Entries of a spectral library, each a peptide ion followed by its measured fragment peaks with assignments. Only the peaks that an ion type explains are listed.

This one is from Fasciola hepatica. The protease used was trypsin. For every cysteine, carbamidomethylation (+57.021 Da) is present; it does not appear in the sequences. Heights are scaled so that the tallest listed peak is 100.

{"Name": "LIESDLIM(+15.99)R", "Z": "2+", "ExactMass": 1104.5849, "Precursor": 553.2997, "mass": [199.180, 227.173, 322.159, 435.238, 484.325, 540.273, 548.325, 558.270, 663.346, 671.358, 750.372, 861.425, 879.423, 992.515, 1105.589], "intensity": [25, 24, 2, 9, 6, 3, 8, 2, 6, 2, 29, 5, 100, 3, 29], "ann": ["a2", "b2", "y2", "y3", "y4-CH4SO", "b5-H2O", "y4", "b5", "y5", "b6", "y6", "y7-H2O", "y7", "y8", "parent"]}
Match confidence: 99%

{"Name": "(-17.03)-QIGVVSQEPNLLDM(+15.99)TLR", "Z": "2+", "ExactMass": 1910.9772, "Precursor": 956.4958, "mass": [325.187, 353.220, 381.213, 389.246, 480.282, 536.282, 567.320, 651.313, 677.357, 764.389, 1024.577, 1088.571, 1148.593, 1199.606, 1217.598, 1345.702, 1432.705, 1531.768], "intensity": [18, 47, 100, 20, 34, 18, 26, 35, 20, 14, 21, 54, 23, 15, 26, 16, 52, 16], "ann": ["int PNL", "a4", "b4", "y3", "b5", "y4", "b6", "y5", "b7-H2O", "y6", "y9-CH4SO", "y9", "b11", "y10-H2O", "y10", "y11", "y12", "y13"]}
Match confidence: 99%

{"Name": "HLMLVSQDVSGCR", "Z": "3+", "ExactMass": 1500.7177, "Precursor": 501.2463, "mass": [392.171, 462.737, 479.198, 495.272, 578.271, 594.350, 681.362, 693.289, 924.445], "intensity": [33, 13, 100, 37, 41, 30, 23, 39, 27], "ann": ["y3", "b8²⁺", "y4", "b4", "y5", "b5", "b6", "y6", "b8"]}
Match confidence: 99%